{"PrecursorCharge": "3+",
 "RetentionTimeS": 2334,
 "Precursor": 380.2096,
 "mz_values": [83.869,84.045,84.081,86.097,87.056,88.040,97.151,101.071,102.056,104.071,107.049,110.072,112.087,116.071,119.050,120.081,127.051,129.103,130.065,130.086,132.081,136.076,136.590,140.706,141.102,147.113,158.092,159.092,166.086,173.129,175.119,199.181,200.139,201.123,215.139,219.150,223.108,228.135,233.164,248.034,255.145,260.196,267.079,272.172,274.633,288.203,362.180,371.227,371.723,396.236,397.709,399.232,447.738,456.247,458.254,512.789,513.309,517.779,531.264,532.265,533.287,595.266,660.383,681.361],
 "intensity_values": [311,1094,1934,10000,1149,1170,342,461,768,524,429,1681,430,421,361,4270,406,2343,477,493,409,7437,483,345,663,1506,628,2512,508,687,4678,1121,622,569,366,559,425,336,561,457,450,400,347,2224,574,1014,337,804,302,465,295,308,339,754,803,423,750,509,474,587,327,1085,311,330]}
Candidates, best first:
#1 NIRAPEWPR, probability 0.98
Calculated monoisotopic mass: 1137.6043 Da
Intensity explained: 41%
Backbone bonds with an ion: 5 of 8
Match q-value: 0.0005
Order not shown by the fragments: R3-E6
Marked peaks: {"175.119": "y1", "272.172": "y2", "136.590": "y2 2+", "458.254": "y3", "456.247": "y7 2+", "512.789": "y8 2+", "228.135": "b2", "158.092": "y1-NH3", "255.145": "y2-NH3", "447.738": "y7-NH3 2+", "87.056": "a1", "200.139": "a2", "84.045": "immonium E-H2O", "86.097": "immonium L/I", "102.056": "immonium E", "112.087": "immonium R-NH3", "159.092": "immonium W"}

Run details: Biological source: Homo sapiens. Sample conditions: strain: HEK293; material: cell lysate; extract: GFP-Trap affinity pull-down. Digest: trypsin. How were the spectra acquired? On Q Exactive HF-X, using HCD.